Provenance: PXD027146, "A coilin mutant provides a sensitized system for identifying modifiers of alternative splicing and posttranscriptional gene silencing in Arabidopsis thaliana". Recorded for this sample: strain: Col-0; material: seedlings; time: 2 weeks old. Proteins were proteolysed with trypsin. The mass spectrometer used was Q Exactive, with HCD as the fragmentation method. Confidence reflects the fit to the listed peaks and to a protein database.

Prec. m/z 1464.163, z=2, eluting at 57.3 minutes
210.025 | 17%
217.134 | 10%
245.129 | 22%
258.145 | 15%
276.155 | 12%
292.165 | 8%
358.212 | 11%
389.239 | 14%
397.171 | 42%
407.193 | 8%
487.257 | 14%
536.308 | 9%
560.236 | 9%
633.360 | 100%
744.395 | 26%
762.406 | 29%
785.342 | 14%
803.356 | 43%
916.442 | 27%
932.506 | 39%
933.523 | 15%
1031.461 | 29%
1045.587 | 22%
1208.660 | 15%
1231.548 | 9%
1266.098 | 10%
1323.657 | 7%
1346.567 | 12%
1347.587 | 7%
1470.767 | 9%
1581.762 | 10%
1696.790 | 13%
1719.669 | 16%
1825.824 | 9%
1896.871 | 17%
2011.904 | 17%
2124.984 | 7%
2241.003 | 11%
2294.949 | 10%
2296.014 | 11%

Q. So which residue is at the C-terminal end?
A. It is lysine (K).

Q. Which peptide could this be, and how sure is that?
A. (pyro)-QGLDYKDIDAEDEEDYLGIEPFIEK, 90%

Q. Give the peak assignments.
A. y(2) (276.155), y(3) (389.239), y(4) (536.308), y(5) (633.360), y(6) (762.406), y(8) (932.506), y(9) (1045.587), y(10) (1208.660), y(13) (1581.762), y(14) (1696.790), y(15) (1825.824), y(16) (1896.871), y(17) (2011.904), y(18) (2124.984), y(21)(2+) (1266.098), b(4) (397.171), b(5) (560.236), b(7) (803.356), b(8) (916.442), b(9) (1031.461), b(11) (1231.548), b(12) (1346.567), b(15) (1719.669), b(20) (2294.949), y(2)-18 (258.145), y(6)-18 (744.395), b(7)-18 (785.342), internal-PF-28 (217.134), internal-PF (245.129), internal-YK (292.165), internal-PFI (358.212), internal-DYK (407.193), internal-IEPF (487.257)

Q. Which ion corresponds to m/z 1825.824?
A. The signal at m/z 1825.824 is annotated y(15): the last 15 residues (EDEEDYLGIEPFIEK), charge 1+.

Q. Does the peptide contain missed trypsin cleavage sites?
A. Cleavage did not occur after K6; the total is 1.